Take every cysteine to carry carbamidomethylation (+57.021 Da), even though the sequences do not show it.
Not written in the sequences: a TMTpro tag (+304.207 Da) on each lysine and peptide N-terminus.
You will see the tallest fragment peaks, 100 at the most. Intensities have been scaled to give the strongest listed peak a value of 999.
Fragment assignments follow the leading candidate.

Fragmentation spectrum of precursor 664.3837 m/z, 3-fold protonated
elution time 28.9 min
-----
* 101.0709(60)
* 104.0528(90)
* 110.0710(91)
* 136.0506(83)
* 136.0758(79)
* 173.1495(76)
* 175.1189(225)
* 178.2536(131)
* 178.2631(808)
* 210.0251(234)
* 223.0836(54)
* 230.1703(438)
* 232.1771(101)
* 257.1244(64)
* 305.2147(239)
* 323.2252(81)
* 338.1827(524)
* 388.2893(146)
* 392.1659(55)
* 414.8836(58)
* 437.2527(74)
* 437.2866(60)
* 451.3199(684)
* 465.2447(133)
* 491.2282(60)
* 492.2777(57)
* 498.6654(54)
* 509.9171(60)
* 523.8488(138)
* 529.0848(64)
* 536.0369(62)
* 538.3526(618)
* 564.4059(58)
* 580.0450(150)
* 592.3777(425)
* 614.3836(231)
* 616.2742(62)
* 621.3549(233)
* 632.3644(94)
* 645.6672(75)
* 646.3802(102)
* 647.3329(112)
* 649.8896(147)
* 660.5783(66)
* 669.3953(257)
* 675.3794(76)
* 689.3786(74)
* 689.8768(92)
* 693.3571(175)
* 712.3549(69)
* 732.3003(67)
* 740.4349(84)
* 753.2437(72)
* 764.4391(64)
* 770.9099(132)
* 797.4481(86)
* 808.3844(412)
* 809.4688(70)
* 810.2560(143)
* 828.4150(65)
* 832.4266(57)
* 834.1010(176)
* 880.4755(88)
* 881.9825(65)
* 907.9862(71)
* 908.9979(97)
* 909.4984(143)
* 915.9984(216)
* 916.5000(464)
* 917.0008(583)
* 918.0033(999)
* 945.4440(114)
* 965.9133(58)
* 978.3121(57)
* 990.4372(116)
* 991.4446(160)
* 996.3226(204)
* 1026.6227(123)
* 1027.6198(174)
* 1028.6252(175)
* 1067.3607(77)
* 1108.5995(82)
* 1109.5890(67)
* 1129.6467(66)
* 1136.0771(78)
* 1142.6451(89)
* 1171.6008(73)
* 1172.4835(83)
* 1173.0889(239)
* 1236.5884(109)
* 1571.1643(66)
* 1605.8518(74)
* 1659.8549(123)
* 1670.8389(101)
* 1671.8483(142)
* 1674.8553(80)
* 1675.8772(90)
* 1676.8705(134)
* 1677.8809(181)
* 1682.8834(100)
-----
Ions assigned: 451.3199 = y1+ | 614.3836 = y2+ | 523.8488 = y3++ | 592.3777 = y4++ | 649.8896 = y5++ | 465.2447 = b1+ | 693.3571 = b3+ | 808.3844 = b4+ | 945.4440 = b5+ | 689.3786 = b6++ | 770.9099 = b7++ | 437.2527 = a1+ | 110.0710 = imm H | 136.0758 = imm Y | 305.2147 = tag ion | 689.8768 = b6++ isotope
Possible identities: {"CLDDHKYK": "90%"}
Calculated monoisotopic mass: 1990.1128 Da
Error: +8.3 ppm
Intensity explained: 21%
Bond coverage: 6 of 7
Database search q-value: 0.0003
Taxon: Mus musculus
Measured neutral mass: 1990.129 Da
Residues the ladder does not order: L2-D3

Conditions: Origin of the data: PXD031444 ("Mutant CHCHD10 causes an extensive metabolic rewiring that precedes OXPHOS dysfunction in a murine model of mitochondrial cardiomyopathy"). Sample species: Mus musculus. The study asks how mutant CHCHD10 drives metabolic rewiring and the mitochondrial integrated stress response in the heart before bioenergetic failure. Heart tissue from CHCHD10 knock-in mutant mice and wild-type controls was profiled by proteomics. Recorded for this sample: material: heart. Digestion: trypsin. Acquired on Orbitrap Fusion Lumos with HCD.